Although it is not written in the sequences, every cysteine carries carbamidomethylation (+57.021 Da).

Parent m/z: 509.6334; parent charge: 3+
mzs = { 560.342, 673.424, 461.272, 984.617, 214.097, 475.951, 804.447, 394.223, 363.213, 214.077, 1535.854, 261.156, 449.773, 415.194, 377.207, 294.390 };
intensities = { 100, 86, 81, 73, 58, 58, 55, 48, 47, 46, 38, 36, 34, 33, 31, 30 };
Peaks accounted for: 261.156 -> y_2 +NK, 461.272 -> y_3 +K[+72.0211], 560.342 -> y_4 +V, 673.424 -> y_5 +L, 984.617 -> y_8 +PTI, 475.951 -> y_12³⁺
Best hit: TPESKPTILVK[+72.0211]NK [0.40]; or anything else [0.60]
Neutral mass: 1525.878 Da

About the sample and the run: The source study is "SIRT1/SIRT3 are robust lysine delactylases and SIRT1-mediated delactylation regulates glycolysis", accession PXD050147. Material from Homo sapiens was analysed. Experimental condition: strain: HepG2; material: cells; health: hepatoblastoma; genotype: SIRT1 knockout; extract: lysine lactylation peptide enrichment (pan anti-Kla). Digestion: trypsin. How were the spectra acquired? On Q Exactive HF, using HCD.